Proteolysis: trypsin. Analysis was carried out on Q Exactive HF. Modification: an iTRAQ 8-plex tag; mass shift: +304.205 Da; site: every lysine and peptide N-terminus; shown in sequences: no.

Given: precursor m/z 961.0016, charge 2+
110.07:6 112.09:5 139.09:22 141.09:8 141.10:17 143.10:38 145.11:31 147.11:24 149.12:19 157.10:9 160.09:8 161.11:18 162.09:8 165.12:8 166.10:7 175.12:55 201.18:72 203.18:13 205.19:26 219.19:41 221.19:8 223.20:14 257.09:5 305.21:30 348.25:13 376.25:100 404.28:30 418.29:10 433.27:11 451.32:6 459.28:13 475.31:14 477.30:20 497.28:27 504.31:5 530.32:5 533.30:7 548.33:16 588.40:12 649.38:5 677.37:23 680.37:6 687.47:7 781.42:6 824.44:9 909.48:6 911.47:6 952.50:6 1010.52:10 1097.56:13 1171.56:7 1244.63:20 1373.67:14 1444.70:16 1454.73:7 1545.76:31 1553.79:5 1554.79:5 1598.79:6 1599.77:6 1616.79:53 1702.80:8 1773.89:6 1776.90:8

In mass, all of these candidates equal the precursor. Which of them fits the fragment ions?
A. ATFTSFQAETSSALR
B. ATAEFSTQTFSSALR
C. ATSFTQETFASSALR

Candidate B.

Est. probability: 0.99
Annotated peaks: y1 = 175.12, y5 = 533.30, y6 = 680.37, y7 = 781.42, y8 = 909.48, y9 = 1010.52, y10 = 1097.56, y11 = 1244.63, y12 = 1373.67, y13 = 1444.70, y14 = 1545.76, b1 = 376.25, b2 = 477.30, b3 = 548.33, b4 = 677.37, b5 = 824.44, b6 = 911.47, b2-H2O = 459.28, b3-H2O = 530.32, b13-NH3 = 1616.79, a1 = 348.25, a4 = 649.38, precursor-NH3(2+) = 952.50, Imm-R-NH3 = 112.09, intact tag = 305.21